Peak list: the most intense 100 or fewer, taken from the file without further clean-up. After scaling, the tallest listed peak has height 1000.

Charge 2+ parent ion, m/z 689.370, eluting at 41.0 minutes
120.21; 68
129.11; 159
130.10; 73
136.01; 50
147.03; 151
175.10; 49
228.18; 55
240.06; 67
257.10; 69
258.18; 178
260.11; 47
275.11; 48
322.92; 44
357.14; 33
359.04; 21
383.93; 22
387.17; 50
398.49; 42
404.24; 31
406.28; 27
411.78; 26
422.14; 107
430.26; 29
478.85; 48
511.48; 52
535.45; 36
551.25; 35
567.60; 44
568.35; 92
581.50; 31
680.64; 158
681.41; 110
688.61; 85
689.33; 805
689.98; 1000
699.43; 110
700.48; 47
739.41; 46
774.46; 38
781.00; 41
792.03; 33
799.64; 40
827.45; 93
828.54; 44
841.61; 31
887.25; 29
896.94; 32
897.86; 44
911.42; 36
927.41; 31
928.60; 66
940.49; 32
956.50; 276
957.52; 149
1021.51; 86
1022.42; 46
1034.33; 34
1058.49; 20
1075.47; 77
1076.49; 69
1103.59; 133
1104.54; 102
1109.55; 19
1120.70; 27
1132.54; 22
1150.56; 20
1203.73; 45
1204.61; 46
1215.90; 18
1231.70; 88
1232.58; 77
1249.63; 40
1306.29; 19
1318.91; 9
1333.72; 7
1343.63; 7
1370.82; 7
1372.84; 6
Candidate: RLQGLMQEFQK
Confidence: almost certain, 99%
Molecular formula: C60H100N18O17S
Calculated monoisotopic mass: 1376.7235 Da
Share of listed intensity explained: 37%
Backbone bonds with an ion: 6 of 10
Protein: A-kinase anchor protein 9 (Akap9, Q70FJ1)
Organism: Mus musculus
Precursor neutral mass: 1376.725 Da
Interpreted peaks:
* 120.21 = immonium F
* 129.11 = a1 or y1-H2O
* 147.03 = y1
* 257.10 = y2-H2O
* 258.18 = y2-NH3
* 275.11 = y2
* 404.24 = y3-H2O
* 422.14 = y3
* 478.85 = b8++
* 551.25 = y4
* 568.35 = b5
* 680.64 = prec-H2O++
* 699.43 = b6
* 700.48 = b6 iso1
* 827.45 = b7
* 828.54 = b7 iso1
* 956.50 = b8
* 957.52 = b8 iso1
* 1103.59 = b9
* 1104.54 = b9 iso1
* 1204.61 = y10-NH3
* 1231.70 = b10
* 1232.58 = b10 iso1

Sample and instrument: Sample organism: Mus musculus. Recorded for this sample: strain: Swiss; material: brain synaptic membrane fraction; time: postnatal day 15. Digestion was done with trypsin. Mass spectrometer: Orbitrap Fusion. Fragmentation method: HCD. Expect fragment mass errors of up to 0.5 m/z.